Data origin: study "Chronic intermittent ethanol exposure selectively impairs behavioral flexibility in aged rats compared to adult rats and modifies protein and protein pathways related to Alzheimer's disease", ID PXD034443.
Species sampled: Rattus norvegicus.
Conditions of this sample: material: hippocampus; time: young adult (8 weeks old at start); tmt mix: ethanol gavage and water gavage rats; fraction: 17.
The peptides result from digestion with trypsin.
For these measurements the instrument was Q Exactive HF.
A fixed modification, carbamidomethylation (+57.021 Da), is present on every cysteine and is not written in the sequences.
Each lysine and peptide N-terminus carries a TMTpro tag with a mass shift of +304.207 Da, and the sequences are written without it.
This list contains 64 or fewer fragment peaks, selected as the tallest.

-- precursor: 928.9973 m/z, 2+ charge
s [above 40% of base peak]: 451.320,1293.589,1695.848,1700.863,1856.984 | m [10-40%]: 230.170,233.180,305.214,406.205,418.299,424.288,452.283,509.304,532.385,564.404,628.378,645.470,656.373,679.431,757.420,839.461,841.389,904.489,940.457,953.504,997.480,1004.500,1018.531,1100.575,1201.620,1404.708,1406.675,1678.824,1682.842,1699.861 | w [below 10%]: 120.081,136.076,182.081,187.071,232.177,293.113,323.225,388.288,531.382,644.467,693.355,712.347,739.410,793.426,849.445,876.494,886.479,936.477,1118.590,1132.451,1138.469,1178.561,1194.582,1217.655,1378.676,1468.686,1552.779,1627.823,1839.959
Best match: FGFTFNCDIK
Probability: 99%
Mods: only the fixed ones
Elemental formula: C74[13C]14H131N15[15N]4O22S
Bonds covered: 9 of 9
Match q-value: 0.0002
Source protein: RNA 3'-terminal phosphate cyclase (Rtca, A0A8I6AF49)
Fragment ions:
immonium F: 120.081
whole tag: 305.214
a1: 424.288
y1: 451.320
b1: 452.283
b2: 509.304
y2: 564.404
a3: 628.378
b3: 656.373
y3: 679.431
b4-H2O: 739.410
b4: 757.420
y4: 839.461
a5: 876.494
b5-H2O: 886.479
b5: 904.489
y5-NH3: 936.477
y5: 953.504
b6: 1018.531
y6: 1100.575
b7: 1178.561
y7: 1201.620
b8: 1293.589
a9: 1378.676
b9: 1406.675
parent: 1856.984